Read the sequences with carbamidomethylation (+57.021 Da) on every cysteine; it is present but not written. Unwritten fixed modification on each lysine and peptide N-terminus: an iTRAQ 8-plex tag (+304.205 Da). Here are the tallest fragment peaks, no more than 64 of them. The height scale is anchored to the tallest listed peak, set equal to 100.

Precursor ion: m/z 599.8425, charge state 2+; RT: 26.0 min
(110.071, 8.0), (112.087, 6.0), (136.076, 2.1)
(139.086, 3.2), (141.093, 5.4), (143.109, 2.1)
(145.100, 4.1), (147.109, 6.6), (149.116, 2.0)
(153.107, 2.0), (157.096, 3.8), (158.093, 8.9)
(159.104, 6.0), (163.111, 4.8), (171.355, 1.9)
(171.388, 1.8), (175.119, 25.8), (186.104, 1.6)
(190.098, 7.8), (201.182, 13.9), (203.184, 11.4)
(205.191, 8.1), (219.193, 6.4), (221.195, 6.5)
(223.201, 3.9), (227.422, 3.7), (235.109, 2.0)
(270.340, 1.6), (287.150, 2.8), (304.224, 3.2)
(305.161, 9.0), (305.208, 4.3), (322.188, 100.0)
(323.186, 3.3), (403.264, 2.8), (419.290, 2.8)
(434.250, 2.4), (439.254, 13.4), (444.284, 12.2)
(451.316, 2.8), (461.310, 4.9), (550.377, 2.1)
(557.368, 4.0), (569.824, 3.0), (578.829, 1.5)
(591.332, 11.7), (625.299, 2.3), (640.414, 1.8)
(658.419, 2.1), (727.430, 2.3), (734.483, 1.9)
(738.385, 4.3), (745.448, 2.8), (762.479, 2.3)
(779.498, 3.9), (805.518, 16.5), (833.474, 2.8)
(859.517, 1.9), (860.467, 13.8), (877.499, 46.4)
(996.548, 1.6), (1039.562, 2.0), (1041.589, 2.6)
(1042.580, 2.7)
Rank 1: RITSDFR
Probability: 90%
Next best: none in contention
Modifications: only the fixed ones
Error: -5.7 ppm
Matched intensity: 56%
Precursor neutral mass: 1197.670 Da
Interpreted peaks: 112.09 [immonium R-NH3]; 158.09 [y1-NH3+]; 175.12 [y1+]; 305.16 [y2-NH3+]; 322.19 [y2+]; 439.25 [b5++]; 461.31 [b1+]; 557.37 [b2-NH3+]; 591.33 [precursor-NH3++]; 625.30 [y5+]; 658.42 [b3-NH3+]; 734.48 [a4+]; 738.39 [y6+]; 745.45 [b4-NH3+]; 762.48 [b4+]; 860.47 [b5-NH3+]; 877.50 [b5+]

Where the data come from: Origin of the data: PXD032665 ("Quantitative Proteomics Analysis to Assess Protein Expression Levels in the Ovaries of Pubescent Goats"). Organism: Capra hircus. Recorded for this sample: strain: Anhui white goat; material: ovary; itraq mix: prepubertal and pubertal ovaries. Digestion of the proteins employed trypsin. Tandem mass spectra were obtained on Q Exactive HF.